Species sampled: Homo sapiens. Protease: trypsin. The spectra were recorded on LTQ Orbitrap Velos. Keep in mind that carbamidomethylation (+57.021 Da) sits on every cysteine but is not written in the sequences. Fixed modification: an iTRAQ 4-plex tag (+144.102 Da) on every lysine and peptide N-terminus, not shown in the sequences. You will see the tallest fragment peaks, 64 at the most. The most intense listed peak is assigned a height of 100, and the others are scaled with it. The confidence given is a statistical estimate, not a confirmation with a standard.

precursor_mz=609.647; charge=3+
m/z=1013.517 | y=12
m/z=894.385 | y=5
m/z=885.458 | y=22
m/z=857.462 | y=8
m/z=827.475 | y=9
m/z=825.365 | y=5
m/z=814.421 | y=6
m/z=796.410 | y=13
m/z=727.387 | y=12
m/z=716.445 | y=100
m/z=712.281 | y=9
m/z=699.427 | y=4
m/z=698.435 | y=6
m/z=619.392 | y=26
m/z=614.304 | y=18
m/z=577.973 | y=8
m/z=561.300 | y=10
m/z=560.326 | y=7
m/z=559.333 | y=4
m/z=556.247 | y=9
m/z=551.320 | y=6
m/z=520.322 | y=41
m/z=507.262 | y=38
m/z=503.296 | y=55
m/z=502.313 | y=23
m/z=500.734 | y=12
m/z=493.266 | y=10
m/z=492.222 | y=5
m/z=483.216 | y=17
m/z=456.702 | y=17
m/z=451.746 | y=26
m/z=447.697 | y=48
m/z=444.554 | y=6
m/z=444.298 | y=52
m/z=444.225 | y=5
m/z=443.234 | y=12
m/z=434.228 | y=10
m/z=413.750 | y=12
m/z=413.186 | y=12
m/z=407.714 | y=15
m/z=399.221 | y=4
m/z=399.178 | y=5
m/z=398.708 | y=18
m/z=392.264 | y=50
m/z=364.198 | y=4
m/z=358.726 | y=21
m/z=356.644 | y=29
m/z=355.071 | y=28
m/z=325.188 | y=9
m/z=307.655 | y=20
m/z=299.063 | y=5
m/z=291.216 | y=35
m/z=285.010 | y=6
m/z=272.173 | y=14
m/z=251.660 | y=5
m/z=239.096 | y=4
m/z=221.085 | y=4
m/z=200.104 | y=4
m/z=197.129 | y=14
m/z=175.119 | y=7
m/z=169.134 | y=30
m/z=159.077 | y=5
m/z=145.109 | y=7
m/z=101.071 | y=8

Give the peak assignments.
291.216 is y1, 392.264 is y2, 520.322 is y3, 619.392 is y4, 716.445 is y5, 358.726 is y5^2+, 712.281 is b4, 356.644 is b4^2+, 825.365 is b5, 413.186 is b5^2+, 456.702 is b6^2+, 492.222 is b7^2+, 556.247 is b8^2+, 502.313 is y3-18, 503.296 is y3-17, 251.660 is y3-18^2+, 698.435 is y5-18, 827.475 is y6-17, 413.750 is y6-18^2+, 614.304 is b4-98, 307.655 is b4-98^2+, 727.387 is b5-98, 364.198 is b5-98^2+, 814.421 is b6-98, 894.385 is b6-18, 407.714 is b6-98^2+, 447.697 is b6-18^2+, 885.458 is b7-98, 443.234 is b7-98^2+, 483.216 is b7-18^2+, 1013.517 is b8-98, 507.262 is b8-98^2+, 159.077 is int(SA), 169.134 is int(PV-28), 197.129 is int(PV), 200.104 is int(AQ), 325.188 is int(QPV), 101.071 is immonium Q, 145.109 is cleaved tag, 699.427 is y5-18 M+1

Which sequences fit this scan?
S(ph)REDLSAQPVQTK (confidence 99%)

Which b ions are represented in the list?
b4, b5, b6, b7 and b8.

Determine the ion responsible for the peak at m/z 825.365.
The m/z 825.365 peak is b5, meaning the first 5 residues (SREDL), charge 1+.